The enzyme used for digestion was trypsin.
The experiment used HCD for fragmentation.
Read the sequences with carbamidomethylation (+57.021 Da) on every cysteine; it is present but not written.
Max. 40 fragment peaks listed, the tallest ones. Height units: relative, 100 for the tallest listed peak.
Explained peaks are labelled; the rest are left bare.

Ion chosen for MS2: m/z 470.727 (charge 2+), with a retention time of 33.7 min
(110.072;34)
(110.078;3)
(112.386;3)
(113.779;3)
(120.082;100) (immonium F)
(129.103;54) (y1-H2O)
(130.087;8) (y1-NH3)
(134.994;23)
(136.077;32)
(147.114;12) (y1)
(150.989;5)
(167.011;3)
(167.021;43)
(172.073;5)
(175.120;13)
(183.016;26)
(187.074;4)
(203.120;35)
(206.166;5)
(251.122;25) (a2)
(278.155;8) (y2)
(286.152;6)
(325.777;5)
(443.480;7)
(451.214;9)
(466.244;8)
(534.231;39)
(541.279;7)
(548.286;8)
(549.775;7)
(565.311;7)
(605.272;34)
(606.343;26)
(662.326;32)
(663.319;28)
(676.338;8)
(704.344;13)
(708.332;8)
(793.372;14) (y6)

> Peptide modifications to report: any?
No reportable modification.

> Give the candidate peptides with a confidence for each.
FMNRNMK
Posterior probability: 90%